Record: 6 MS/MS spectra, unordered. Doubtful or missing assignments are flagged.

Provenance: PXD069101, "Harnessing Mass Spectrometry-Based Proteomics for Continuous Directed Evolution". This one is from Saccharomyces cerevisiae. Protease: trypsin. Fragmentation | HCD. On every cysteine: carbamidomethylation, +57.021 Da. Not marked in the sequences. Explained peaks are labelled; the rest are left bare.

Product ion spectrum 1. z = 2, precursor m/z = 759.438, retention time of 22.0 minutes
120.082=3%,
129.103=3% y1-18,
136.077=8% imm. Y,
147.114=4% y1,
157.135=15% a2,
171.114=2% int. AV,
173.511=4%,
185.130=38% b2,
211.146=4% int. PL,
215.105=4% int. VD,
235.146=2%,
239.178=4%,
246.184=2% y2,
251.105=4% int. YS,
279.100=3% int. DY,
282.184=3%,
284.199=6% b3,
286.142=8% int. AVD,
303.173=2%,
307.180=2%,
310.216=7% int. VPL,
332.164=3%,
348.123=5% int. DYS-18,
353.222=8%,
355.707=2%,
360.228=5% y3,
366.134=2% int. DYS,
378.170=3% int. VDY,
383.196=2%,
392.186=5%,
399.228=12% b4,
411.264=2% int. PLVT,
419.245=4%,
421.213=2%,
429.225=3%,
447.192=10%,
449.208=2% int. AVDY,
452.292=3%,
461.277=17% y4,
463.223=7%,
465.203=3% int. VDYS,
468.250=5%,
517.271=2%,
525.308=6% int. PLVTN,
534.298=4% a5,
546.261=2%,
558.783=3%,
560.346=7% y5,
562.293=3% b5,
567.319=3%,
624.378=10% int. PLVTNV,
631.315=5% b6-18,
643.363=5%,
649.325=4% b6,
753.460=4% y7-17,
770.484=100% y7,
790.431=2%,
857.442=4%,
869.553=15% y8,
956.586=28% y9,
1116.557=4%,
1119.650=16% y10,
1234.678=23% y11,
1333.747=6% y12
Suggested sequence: LAVDYSVPLVTNVK - 99%

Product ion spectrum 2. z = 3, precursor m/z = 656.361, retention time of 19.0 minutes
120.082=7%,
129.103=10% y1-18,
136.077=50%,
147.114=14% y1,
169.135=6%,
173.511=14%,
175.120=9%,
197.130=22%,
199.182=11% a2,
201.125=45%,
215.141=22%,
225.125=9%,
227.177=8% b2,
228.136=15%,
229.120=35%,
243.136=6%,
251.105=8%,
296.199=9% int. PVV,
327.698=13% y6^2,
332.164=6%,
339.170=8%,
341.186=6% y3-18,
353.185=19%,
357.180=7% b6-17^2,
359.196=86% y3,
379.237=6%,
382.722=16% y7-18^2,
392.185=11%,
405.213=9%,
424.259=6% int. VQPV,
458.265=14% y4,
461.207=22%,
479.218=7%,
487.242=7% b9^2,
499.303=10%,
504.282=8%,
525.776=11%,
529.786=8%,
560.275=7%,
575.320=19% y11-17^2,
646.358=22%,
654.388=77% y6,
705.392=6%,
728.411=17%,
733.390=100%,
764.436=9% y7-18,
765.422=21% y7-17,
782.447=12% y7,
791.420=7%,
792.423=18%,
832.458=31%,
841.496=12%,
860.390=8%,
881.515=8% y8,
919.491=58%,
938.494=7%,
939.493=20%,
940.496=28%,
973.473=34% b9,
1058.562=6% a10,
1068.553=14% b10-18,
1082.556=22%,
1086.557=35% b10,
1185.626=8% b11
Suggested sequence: ILDKMEADGLVQPVVPDK - 90%

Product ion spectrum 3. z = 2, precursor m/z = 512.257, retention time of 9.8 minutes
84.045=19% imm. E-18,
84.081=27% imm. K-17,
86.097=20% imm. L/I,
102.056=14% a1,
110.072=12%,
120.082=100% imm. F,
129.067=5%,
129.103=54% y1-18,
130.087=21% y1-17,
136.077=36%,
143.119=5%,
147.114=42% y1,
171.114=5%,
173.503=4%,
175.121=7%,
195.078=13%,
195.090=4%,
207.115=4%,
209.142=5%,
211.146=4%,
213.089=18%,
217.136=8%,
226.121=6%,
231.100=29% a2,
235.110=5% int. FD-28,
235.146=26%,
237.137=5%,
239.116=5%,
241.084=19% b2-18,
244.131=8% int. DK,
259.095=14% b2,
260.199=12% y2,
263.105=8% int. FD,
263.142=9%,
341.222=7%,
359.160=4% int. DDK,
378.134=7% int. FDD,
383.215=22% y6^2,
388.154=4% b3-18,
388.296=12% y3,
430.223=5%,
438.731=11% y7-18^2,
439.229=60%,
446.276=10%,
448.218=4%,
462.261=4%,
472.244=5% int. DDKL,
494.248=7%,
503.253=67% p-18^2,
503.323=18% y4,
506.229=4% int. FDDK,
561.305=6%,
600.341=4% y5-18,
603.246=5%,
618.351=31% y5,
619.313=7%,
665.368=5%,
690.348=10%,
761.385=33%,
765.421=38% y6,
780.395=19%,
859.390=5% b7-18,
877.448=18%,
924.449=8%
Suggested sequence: EEFDDKLK - 99%

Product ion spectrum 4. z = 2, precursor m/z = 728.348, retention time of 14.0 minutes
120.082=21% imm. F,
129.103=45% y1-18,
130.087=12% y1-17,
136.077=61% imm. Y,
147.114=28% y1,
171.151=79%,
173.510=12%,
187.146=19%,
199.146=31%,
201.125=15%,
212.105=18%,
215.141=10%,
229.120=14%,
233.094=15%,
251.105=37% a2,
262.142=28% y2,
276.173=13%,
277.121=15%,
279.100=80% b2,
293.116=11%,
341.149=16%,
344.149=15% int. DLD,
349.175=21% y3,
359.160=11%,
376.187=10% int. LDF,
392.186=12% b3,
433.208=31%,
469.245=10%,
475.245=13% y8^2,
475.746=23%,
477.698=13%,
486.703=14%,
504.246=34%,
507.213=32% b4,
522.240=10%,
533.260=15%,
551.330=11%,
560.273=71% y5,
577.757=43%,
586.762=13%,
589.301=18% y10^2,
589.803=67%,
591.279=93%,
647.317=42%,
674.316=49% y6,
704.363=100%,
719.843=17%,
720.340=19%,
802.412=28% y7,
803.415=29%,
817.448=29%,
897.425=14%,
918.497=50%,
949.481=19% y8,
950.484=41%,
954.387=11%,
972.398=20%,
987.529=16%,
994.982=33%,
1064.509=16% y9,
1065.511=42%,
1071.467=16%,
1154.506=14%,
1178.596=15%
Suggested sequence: YDLDFKNPNSDK - 99%

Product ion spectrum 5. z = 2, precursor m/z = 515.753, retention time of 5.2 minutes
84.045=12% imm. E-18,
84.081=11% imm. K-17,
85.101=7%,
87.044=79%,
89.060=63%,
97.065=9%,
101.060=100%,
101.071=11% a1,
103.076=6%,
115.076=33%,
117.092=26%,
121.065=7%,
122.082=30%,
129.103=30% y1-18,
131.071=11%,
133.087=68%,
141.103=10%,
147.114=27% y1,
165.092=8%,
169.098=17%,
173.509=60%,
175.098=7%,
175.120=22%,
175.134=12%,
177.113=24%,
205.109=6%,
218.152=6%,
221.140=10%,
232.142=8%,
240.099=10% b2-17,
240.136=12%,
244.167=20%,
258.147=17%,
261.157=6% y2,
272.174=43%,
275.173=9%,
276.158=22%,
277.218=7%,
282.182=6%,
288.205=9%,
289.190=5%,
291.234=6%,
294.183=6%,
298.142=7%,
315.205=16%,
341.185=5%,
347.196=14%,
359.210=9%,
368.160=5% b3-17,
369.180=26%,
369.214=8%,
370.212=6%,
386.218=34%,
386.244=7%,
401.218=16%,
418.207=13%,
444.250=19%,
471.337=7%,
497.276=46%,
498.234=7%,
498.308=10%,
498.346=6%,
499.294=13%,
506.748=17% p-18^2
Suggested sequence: QQQEQQNK - 90%

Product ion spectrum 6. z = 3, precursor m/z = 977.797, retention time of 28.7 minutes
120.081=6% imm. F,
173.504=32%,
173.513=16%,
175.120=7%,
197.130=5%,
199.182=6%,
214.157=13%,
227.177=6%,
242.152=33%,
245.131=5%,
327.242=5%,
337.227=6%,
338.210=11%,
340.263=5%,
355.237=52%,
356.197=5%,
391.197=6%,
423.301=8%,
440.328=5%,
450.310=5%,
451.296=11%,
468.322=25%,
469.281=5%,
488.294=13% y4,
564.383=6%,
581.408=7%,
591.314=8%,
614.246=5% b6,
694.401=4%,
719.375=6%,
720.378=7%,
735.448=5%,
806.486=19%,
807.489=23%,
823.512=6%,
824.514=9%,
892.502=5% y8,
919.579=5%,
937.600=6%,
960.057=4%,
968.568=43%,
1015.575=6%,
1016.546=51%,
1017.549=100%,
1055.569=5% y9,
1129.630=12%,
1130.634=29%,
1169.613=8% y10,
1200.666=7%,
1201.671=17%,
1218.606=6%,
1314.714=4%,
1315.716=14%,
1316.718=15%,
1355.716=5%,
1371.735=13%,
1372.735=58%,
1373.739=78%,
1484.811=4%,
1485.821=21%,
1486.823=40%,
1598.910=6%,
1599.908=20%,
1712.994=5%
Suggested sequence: QEPGSDEQITEFCQLNYGVTFPIMK - 60%; another sequence or form - 40%